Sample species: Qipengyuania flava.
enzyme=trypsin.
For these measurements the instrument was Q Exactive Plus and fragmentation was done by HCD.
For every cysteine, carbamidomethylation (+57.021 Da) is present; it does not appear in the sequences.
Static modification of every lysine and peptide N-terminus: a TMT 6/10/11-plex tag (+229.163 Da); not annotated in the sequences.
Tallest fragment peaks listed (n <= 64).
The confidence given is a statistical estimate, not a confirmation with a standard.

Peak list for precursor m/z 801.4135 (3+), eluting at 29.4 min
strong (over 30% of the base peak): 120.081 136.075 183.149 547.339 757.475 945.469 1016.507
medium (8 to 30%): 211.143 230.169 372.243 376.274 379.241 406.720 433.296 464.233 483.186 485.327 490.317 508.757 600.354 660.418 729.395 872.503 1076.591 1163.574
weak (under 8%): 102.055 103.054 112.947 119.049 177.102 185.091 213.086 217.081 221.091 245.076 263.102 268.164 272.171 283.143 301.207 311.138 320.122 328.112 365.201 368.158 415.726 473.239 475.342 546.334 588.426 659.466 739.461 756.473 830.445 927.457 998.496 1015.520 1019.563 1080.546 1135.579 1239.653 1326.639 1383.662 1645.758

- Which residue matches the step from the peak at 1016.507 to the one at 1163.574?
  Here the gap is 147.067, a match for phenylalanine (F) with its residue mass of 147.068.

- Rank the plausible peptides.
    AAIDETDAFYGFDPIGGGK (near certain)

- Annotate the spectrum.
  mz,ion
376.274,y(1)
433.296,y(2)
490.317,y(3)
547.339,y(4)
660.418,y(5)
757.475,y(6)
379.241,y(6)++
872.503,y(7)
1019.563,y(8)
1076.591,y(9)
1239.653,y(10)
301.207,b(1)
372.243,b(2)
485.327,b(3)
600.354,b(4)
729.395,b(5)
830.445,b(6)
945.469,b(7)
1016.507,b(8)
1163.574,b(9)
1326.639,b(10)
1383.662,b(11)
1645.758,b(13)
927.457,b(7)-H2O
998.496,b(8)-H2O
1135.579,a(9)
183.149,internal PI-CO
185.091,internal DP-CO
211.143,internal PI
213.086,internal DP
217.081,internal TD
221.091,internal YG
245.076,internal DE
263.102,internal FD
268.164,internal PIG
283.143,internal FY-CO
311.138,internal FY
320.122,internal GFD
368.158,internal FYG
473.239,internal FDPI
483.186,internal YGFD
102.055,imm(E)
120.081,imm(F)
136.075,imm(Y)
230.169,whole tag

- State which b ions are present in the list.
  b1, b2, b3, b4, b5, b6, b7, b8, b9, b10, b11 and b13.

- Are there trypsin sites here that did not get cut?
  Count: 0.

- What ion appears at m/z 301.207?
  Assignment for m/z 301.207: b(1), i.e. the first residue (A), charge 1+.